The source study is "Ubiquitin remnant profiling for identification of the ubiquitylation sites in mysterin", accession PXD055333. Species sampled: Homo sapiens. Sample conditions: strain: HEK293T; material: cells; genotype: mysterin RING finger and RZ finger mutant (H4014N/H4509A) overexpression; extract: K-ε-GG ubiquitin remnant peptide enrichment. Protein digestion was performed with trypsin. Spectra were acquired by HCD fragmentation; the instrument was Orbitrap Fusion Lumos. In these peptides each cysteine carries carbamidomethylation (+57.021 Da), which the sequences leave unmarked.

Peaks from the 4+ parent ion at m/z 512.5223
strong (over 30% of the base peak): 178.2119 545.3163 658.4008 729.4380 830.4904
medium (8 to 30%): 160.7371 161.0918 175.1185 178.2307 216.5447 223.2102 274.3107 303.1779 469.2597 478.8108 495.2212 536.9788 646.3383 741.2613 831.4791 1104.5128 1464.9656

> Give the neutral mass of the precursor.
By the relation M = (m/z − 1.00728) × 4, M is 2046.060 Da.

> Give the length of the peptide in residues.
Length: 17 residues.

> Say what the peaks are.
y1 +R at 175.1185; y2 +Q at 303.1779; y3 +K(+114.04) at 545.3163; y4 +L at 658.4008; y5 +A at 729.4380; y6 +T at 830.4904; b6 at 646.3383; b10 at 1104.5128; a2 at 161.0918

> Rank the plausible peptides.
STIKTDLDDDITALK(+114.04)QR (99%)

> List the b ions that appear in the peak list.
b6 and b10.